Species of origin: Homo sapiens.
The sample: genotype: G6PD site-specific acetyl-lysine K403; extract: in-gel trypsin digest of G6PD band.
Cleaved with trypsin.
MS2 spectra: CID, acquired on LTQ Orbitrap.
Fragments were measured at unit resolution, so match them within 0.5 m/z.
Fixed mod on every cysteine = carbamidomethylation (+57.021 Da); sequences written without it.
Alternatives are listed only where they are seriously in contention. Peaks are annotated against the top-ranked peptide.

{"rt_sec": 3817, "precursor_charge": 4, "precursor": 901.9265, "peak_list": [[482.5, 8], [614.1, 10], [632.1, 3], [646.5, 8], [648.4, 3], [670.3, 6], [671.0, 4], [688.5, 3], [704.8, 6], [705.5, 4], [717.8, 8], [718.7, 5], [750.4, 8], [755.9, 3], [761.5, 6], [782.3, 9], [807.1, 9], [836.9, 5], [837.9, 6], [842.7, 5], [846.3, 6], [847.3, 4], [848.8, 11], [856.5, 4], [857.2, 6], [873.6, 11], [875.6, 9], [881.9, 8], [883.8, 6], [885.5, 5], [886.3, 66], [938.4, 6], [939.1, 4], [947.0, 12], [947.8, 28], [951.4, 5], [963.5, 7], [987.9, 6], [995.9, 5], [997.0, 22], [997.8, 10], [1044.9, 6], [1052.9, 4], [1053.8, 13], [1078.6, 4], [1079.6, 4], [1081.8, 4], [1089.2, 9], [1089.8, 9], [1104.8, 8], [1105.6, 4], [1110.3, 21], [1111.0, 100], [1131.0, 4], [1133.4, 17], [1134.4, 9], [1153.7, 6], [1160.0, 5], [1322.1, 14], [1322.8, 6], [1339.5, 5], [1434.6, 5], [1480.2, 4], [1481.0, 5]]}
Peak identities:
  646.5 y5
  761.5 y6 +D
  963.5 y8 +SD
  482.5 y8 2+
  1078.6 y9 +N(deam)
  1434.6 y13
  782.3 y14 2+ +K
  846.3 y15 2+ +E
  947.8 y17 2+ +AM
  997.0 y18 2+ +V
  1053.8 y19 2+ +L
  1133.4 y20 2+ +C
  951.4 b8
  614.1 b10 2+ +QM(ox)
  670.3 b11 2+ +L
  807.1 b13 2+ +CL
  856.5 b14 2+ +V
  1322.1 b23 2+
  1480.2 b26 2+ +SDD
Best match: DVMQNHLLQM(ox)LCLVAMEKPASTN(deam)SDDVRDEK (probable); else DVM(ox)QNHLLQMLCLVAMEKPASTN(deam)SDDVRDEK (unlikely)
Mods: oxidation on M10 and deamidation on N23
Formula: C148H246N42O54S4
Theoretical neutral mass: 3603.6677 Da
Precursor error: +2.5 ppm
Backbone bonds with an ion: 13 of 30
Protein match: Glucose-6-phosphate 1-dehydrogenase (G6PD, P11413)
Taxon: Homo sapiens
Residues the ladder does not order: D1-L8, Q9-M10, A15-M16, P19-T22, S24-D25, V27-K31